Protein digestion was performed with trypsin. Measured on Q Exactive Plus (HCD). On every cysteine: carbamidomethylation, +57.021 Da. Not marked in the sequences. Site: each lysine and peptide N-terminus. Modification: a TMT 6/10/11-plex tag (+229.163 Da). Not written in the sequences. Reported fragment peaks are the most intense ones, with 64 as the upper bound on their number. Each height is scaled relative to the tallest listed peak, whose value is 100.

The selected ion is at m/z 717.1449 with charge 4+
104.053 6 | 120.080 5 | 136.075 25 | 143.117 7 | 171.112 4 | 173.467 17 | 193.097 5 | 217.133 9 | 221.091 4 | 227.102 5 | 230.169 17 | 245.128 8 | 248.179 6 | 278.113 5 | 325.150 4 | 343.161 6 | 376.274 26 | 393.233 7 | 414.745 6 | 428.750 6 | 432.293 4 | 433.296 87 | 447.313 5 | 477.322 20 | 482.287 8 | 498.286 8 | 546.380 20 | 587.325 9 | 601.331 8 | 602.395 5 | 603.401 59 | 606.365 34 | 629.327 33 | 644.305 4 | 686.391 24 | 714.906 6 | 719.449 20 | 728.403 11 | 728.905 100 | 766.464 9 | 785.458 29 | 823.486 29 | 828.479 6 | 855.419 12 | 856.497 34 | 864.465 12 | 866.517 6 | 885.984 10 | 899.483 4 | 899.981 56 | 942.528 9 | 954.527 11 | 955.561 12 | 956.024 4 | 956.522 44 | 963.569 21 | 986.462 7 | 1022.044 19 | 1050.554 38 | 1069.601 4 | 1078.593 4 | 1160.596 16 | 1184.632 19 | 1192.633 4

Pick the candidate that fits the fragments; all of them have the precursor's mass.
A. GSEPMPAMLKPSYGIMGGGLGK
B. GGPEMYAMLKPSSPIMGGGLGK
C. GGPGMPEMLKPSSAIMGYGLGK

Choice C (GGPGMPEMLKPSSAIMGYGLGK). Ion types: b and y; matched: 5 for A, 5 for B and 18 for C.

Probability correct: 99%
Peak assignments:
m/z 104.053: Imm-M
m/z 136.075: Imm-Y
m/z 143.117: int GL-CO
m/z 171.112: int GL
m/z 193.097: int GY-CO
m/z 221.091: int GY
m/z 227.102: int PE
m/z 230.169: whole tag
m/z 278.113: int GYG
m/z 343.161: int PSSA
m/z 376.274: y1+
m/z 433.296: y2+
m/z 498.286: b4+
m/z 546.380: y3+
m/z 601.331: a5+
m/z 603.401: y4+
m/z 629.327: b5+
m/z 728.905: b10++
m/z 766.464: y5+
m/z 823.486: y6+
m/z 828.479: int PEMLK
m/z 855.419: b7+
m/z 864.465: b13++
m/z 899.981: b14++
m/z 954.527: y7+
m/z 956.522: b15++
m/z 986.462: b8+
m/z 1022.044: b16++
m/z 1050.554: b17++
m/z 1160.596: b19++